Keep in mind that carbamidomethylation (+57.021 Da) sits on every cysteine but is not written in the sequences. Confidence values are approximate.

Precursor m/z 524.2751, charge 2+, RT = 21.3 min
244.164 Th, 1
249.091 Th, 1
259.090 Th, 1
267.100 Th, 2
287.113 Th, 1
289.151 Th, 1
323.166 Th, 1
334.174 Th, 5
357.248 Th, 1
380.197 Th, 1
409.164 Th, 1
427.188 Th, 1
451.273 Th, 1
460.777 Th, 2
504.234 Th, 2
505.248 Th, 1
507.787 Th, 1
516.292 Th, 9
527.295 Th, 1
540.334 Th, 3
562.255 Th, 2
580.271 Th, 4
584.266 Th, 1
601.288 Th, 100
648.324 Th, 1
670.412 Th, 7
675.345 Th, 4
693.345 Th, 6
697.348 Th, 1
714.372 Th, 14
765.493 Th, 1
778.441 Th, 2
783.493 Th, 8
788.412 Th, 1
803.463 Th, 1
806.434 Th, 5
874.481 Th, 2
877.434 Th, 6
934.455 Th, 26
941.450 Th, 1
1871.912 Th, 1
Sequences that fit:
1. LGYLPEEAR - 0.99
Molecular formula: C47H74N12O15 | Calculated monoisotopic mass: 1046.5397 Da | Matched intensity: 67% | Source protein: Proline iminopeptidase (PDIGIT_LOCUS8606, A0A9W4XL23) | Residues the ladder does not order: E6-R9
Peak annotations: y5 = 601.288 | y8 = 934.455 | y6 = 714.372 | y7 = 877.434 | b3 = 334.174 | y4 = 504.234 | internal EE = 259.090 | y6-NH3 = 697.348 | y5-NH3 = 584.266

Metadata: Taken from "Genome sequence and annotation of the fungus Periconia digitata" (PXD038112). Species of origin: Periconia digitata. Recorded for this sample: strain: Y3 (CNCM I-4278); material: mycelium. The proteins had been digested by trypsin. For these measurements the instrument was timsTOF Pro.